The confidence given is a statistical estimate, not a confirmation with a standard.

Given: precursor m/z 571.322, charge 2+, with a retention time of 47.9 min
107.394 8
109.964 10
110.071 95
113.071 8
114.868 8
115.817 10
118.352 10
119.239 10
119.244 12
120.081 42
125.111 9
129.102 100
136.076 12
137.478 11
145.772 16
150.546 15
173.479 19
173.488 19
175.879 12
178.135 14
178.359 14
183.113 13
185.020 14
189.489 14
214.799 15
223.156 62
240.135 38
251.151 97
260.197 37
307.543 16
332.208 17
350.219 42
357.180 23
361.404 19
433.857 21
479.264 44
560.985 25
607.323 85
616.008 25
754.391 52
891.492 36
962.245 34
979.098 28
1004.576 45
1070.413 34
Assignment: HLVEQFQKL
How sure: confident
Calculated monoisotopic mass: 1140.6291 Da
Cleavages seen: 7 of 8
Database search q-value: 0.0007
Protein match: Peroxisomal biogenesis factor 19 (PEX19, P40855)
Species: Homo sapiens
Residues whose order the peaks leave open: K8-L9
Labelled peaks: y2 +KL 260.20; y7 891.49; y8 +L 1004.58; b2 +HL 251.15; b3 +V 350.22; b4 +E 479.26; b4^2 240.14; b5 +Q 607.32; b6 +F 754.39; b3-H2O 332.21; a2 223.16; int(VEQ) 357.18; immonium H 110.07; immonium F 120.08

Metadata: Source species: Homo sapiens. Sample conditions: run type: fraction series; strain: SK-N-MC expressing HLA-A*02:01; material: cells; health: Ewing sarcoma; treatment: untreated; extract: HLA class I peptides (bb7.2 immunoprecipitation); fraction: 9. The peptides went into the measurement without being digested by a protease. The instrument in this experiment was Orbitrap Fusion.